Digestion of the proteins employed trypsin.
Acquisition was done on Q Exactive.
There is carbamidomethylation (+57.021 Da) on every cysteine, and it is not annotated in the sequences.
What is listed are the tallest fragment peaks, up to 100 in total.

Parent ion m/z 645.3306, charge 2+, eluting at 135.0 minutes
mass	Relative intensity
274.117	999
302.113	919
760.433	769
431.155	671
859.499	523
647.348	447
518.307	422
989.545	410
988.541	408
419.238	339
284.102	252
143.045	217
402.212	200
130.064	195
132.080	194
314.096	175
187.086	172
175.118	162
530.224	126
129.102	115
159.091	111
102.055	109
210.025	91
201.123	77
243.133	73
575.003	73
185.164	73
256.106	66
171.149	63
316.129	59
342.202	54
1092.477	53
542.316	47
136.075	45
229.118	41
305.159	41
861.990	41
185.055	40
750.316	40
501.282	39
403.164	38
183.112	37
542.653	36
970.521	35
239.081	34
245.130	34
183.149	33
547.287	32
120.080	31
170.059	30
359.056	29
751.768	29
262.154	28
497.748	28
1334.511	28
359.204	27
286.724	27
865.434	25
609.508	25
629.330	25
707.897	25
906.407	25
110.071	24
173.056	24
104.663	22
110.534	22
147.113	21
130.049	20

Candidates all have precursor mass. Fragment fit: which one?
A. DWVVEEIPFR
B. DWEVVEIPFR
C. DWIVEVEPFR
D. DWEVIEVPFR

D = DWEVIEVPFR.

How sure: 99%
Peak assignments: 102.06 (E immonium) | 120.08 (F immonium) | 159.09 (W immonium) | 175.12 (y1) | 201.12 (internal-EV-CO) | 229.12 (internal-EV) | 243.13 (internal-IE) | 245.13 (internal-PF) | 274.12 (a2) | 284.10 (b2-H2O) | 302.11 (b2) | 305.16 (y2-NH3) | 316.13 (internal-WE) | 342.20 (internal-EVI) | 402.21 (y3-NH3) | 403.16 (a3) | 419.24 (y3) | 431.16 (b3) | 501.28 (y4-NH3) | 518.31 (y4) | 530.22 (b4) | 647.35 (y5) | 760.43 (y6) | 859.50 (y7) | 988.54 (y8) | 989.55 (y8+i)